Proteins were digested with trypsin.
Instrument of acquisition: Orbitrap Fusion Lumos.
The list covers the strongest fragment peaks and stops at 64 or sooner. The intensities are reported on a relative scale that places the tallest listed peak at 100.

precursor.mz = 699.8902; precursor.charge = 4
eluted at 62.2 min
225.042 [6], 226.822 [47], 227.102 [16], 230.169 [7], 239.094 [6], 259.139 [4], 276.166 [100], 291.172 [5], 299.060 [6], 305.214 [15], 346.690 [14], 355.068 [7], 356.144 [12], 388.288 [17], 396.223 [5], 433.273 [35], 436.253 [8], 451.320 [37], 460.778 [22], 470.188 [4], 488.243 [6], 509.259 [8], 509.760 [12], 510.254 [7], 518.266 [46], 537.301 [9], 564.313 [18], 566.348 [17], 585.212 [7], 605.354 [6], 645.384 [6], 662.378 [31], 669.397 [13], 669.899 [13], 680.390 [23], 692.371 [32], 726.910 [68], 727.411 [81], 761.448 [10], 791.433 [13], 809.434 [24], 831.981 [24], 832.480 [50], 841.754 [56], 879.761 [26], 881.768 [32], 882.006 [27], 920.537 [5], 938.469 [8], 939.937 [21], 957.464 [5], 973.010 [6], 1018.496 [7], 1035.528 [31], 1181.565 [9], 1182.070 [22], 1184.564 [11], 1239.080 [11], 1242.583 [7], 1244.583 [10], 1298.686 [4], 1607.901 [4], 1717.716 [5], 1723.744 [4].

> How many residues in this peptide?
The peptide is 17 residues long.

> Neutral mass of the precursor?
Take the m/z, subtract 1.00728, multiply what remains by 4, and you get 2795.532 Da.

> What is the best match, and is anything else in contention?
(tmtpro)-QMQVGGK(tmtpro)DPLVPEENDK(tmtpro)
Posterior probability: 99%

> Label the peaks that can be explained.
* 727.411 = b8++ isotope
* 726.910 = b8++
* 518.266 = y6++
* 451.320 = y1
* 433.273 = b1
* 692.371 = b3
* 1035.528 = y6
* 662.378 = y3-H2O
* 831.981 = b10++
* 809.434 = y4
* 680.390 = y3
* 564.313 = b2
* 566.348 = y2
* 305.214 = tag ion
* 669.899 = b7++ isotope
* 791.433 = b4
* 669.397 = b7++
* 356.144 = internal PEE
* 509.259 = y6-H2O++
* 938.469 = y5
* 585.212 = internal PEEND
* 1018.496 = y6-NH3
* 605.354 = internal GK(tmtpro)D
* 470.188 = internal PEEN

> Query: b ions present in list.
b1, b2, b3, b4, b7, b8 and b10.

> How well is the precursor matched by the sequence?
We calculate m/z 699.8900, so the error is +0.3 ppm.

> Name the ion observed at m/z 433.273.
It is b1 at m/z 433.273: the first residue (Q), charge 1+.

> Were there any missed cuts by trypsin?
Cleavage did not occur after K7; the total is 1.